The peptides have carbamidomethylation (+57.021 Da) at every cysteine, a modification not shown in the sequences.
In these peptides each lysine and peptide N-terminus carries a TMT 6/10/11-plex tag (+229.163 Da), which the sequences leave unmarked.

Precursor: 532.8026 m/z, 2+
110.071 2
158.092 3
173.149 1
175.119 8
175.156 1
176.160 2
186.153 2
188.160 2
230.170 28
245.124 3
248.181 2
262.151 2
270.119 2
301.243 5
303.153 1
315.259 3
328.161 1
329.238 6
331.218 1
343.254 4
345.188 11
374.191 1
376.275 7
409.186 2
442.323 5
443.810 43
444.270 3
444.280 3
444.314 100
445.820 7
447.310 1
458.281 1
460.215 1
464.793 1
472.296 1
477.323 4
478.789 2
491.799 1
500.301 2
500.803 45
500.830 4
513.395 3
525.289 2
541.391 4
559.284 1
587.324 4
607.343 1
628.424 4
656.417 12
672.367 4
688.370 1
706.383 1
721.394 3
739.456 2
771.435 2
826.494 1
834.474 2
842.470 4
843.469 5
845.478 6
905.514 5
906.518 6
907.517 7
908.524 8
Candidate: VLVDM[+15.9949]SR
Estimated confidence: strong
Other possibilities: none
Error: +0.7 ppm | Matched intensity: 36% | Protein match: T-complex protein 1 subunit beta (Cct2, Q5XIM9) | Taxon: Rattus norvegicus | Observed mass: 1063.591 Da
Ions assigned: 175.119 -> y1 +R; 262.151 -> y2 +S; 409.186 -> y3 +M[+15.9949]; 329.238 -> b1 +V; 442.323 -> b2 +L; 541.391 -> b3 +V; 656.417 -> b4 +D; 158.092 -> y1-NH3; 245.124 -> y2-NH3; 345.188 -> y3-CH4SO; 460.215 -> y4-CH4SO; 559.284 -> y5-CH4SO; 672.367 -> y6-CH4SO; 739.456 -> b5-CH4SO; 301.243 -> a1; 513.395 -> a3; 628.424 -> a4; 500.803 -> prec-CH4SO++; 230.170 -> intact tag

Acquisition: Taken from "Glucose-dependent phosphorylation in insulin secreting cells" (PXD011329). The biological material was derived from Rattus norvegicus. Recorded for this sample: strain: INS-1E; material: cell lysate; medium: Krebs-Ringer bicarbonate HEPES buffer; multiplexed conditions: high glucose 16.7 mM and low glucose 2.5 mM at 5, 30 and 60 min. The peptides come from proteins digested with trypsin. The measurements were made on LTQ Orbitrap Elite.